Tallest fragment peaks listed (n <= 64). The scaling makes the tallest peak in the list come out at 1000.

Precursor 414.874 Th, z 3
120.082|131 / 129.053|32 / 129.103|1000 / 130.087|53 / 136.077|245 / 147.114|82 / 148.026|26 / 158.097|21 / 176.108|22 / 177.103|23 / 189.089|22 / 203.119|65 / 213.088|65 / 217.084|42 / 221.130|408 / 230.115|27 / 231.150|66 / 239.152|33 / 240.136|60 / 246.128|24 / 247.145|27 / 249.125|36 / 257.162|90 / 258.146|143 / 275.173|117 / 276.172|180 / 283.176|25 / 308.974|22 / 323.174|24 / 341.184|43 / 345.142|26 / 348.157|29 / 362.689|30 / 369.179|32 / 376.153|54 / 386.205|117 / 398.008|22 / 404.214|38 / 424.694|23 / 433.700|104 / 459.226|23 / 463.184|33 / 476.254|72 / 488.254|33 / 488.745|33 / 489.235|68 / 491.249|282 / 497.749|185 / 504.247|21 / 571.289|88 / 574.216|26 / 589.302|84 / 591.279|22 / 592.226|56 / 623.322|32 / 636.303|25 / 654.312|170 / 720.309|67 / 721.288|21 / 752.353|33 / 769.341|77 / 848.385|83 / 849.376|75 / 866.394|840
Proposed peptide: TFKPDYSEQK (99%)
PTMs: none
Formula: C56H83N13O19
Calculated monoisotopic mass: 1241.5928 Da
Species: Homo sapiens
Stretches of unproven order: none
Ions assigned:
120.082  imm(F)
129.103  y1-H2O
130.087  y1-NH3
136.077  imm(Y)
147.114  y1
189.089  int(SE-CO)
213.088  int(PD)
217.084  int(SE)
221.130  a2
246.128  y4^2
249.125  b2
257.162  y2-H2O
258.146  y2-NH3
275.173  y2
276.172  int(FK)
341.184  int(KPD)
345.142  int(SEQ)
376.153  int(PDY)
386.205  y3-H2O
404.214  y3
424.694  y7-H2O^2
433.700  y7^2
463.184  int(PDYS)
488.254  int(FKPD)
488.745  y8-H2O^2
489.235  y8-NH3^2
491.249  y4
497.749  y8^2
504.247  int(KPDY)
571.289  y9^2
589.302  b5
592.226  int(PDYSE)
636.303  y5-H2O
654.312  y5
769.341  y6
848.385  y7-H2O
866.394  y7

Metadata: Sampled organism(s): Homo sapiens. Fragment ions were generated by HCD.